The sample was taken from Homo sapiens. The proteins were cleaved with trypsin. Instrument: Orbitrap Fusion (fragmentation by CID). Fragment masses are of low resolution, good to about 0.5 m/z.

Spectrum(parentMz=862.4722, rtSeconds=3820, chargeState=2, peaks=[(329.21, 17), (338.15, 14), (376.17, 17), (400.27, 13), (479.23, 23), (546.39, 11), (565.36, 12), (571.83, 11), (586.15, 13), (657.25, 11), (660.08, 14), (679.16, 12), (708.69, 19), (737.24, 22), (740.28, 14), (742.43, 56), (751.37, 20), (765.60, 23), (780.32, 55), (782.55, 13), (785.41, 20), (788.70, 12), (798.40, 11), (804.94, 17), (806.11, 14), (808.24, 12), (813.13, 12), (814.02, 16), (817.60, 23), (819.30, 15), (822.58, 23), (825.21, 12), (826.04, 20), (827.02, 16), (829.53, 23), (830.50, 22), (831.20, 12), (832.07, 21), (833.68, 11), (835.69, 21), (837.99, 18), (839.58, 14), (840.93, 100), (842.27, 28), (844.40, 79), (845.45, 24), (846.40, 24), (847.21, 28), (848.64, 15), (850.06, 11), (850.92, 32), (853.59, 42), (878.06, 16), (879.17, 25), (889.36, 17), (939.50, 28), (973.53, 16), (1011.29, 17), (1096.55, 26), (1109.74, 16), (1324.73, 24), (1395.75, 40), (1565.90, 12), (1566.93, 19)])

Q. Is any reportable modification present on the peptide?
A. Yes, namely a TMT 6/10/11-plex tag on the N-terminus and acetylation on K5.

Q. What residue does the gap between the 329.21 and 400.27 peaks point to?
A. The peaks are 71.06 apart, matching alanine (A) with residue mass 71.04.

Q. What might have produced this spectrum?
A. (+229.16)-VASQK(+42.01)GMSVYGLGR [0.99]

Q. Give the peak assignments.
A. 853.59 (precursor-H2O²⁺), 1395.75 (y13), 939.50 (y9), 1324.73 (y12), 751.37 (y7), 785.41 (b5), 329.21 (b1), 973.53 (b7), 1109.74 (y10), 400.27 (b2), 565.36 (y5)

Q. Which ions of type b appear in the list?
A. b1, b2, b5 and b7.

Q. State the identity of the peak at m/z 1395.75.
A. For m/z 1395.75, the assignment is y13: the last 13 residues (ASQKGMSVYGLGR), charge 1+.

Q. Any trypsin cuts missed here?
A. Missed cleavages: none.

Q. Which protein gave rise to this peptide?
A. Calponin-3 (CNN3, Q15417), residues 252 to 265.